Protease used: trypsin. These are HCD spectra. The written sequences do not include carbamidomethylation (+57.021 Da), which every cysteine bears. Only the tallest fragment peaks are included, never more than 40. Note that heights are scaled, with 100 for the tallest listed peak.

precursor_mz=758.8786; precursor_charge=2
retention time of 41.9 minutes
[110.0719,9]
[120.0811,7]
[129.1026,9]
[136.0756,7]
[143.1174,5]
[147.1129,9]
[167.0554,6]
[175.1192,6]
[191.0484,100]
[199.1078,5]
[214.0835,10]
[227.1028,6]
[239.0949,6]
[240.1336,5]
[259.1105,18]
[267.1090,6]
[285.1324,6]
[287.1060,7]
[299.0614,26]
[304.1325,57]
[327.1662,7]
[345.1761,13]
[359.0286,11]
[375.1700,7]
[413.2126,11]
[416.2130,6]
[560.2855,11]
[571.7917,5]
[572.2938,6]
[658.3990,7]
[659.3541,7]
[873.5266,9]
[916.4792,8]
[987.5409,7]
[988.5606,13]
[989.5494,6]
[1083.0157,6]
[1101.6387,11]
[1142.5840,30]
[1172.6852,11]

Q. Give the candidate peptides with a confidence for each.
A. (+43.01)-M(+15.99)IAPEGSLVFHEK
Estimated probability: 99%

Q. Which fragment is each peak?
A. 110.0719 is imm. H; 120.0811 is imm. F; 129.1026 is y1-H2O; 147.1129 is y1; 191.0484 is b1; 199.1078 is PE-CO internal; 227.1028 is PE internal; 240.1336 is b2-CH4SO; 267.1090 is HE internal; 285.1324 is FH internal; 304.1325 is b2; 375.1700 is b3; 413.2126 is y3; 560.2855 is y4; 571.7917 is y10++; 572.2938 is y10++ 13C; 659.3541 is y5; 916.4792 is y8; 1142.5840 is y10

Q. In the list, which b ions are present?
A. b1, b2 and b3.

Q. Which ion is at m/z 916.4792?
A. Assignment for m/z 916.4792: y8, i.e. the last 8 residues (GSLVFHEK), charge 1+.